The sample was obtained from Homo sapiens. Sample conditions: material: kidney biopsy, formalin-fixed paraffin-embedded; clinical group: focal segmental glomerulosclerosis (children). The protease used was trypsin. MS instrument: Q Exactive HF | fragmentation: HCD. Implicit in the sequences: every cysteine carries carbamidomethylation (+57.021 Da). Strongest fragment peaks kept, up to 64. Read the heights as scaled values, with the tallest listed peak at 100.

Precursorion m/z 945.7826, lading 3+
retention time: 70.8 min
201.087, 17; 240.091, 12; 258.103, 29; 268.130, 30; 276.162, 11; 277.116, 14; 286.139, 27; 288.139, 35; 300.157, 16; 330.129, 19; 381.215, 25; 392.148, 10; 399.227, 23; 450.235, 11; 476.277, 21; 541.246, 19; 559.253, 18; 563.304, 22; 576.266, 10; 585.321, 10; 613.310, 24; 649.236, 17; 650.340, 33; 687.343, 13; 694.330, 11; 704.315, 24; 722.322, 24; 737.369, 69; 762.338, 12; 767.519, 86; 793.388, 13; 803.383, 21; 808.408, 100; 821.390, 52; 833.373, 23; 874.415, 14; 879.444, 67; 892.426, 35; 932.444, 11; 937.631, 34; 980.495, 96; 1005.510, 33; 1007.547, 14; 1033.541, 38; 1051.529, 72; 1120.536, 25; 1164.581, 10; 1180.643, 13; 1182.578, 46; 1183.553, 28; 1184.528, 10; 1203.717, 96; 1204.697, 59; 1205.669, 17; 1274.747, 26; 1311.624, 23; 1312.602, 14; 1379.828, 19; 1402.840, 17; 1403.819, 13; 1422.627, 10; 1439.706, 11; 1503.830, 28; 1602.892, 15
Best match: EK(+27.99)LCYVALDFEQEMATAASSSSLEK (0.70); else (+27.99)-EKLCYVALDFEQEMATAASSSSLEK (0.20)
The fragments leave the site open.
Precursor neutral mass: 2834.326 Da
Identified fragments under the best match: 268.130: b_2-H2O, 286.139: b_2, 300.157: internal ALD, 381.215: b_3-H2O, 392.148: internal DFE, 399.227: b_3, 476.277: y_4, 541.246: b_4-H2O, 559.253: b_4, 563.304: y_5, 650.340: y_6, 694.330: a_5, 704.315: b_5-H2O, 722.322: b_5, 737.369: y_7, 803.383: b_6-H2O, 808.408: y_8, 821.390: b_6, 874.415: b_7-H2O, 879.444: y_9, 892.426: b_7, 980.495: y_10, 1005.510: b_8, 1051.529: y_11, 1120.536: b_9, 1182.578: y_12, 1311.624: y_13, 1422.627: y_14-NH3